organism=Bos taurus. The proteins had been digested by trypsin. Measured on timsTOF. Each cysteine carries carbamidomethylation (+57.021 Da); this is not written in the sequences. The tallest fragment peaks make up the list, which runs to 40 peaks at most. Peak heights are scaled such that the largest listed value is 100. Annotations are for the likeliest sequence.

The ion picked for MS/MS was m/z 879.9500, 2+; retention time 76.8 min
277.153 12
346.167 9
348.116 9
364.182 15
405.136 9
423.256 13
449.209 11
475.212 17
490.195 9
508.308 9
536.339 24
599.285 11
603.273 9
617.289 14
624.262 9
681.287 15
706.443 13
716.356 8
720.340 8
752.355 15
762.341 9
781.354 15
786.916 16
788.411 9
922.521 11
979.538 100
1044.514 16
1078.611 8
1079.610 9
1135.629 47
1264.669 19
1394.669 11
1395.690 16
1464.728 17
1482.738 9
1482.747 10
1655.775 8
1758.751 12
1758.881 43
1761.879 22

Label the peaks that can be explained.
423.26 is y3; 536.34 is y4; 706.44 is y6; 922.52 is y8; 979.54 is y9; 1078.61 is y10; 1135.63 is y11; 1264.67 is y12; 1395.69 is y13; 1482.75 is y14; 277.15 is b2; 364.18 is b3; 624.26 is b5; 681.29 is b6; 1464.73 is y14-H2O; 762.34 is b7-H2O; 1758.88 is parent; 1079.61 is y10 isotope

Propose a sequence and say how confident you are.
1) LYSMEGVGTDAVIYLK - 0.99

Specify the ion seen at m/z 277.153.
The ion b2 accounts for m/z 277.153: the first 2 residues (LY), charge 1+.

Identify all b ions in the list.
b2, b3, b5 and b6.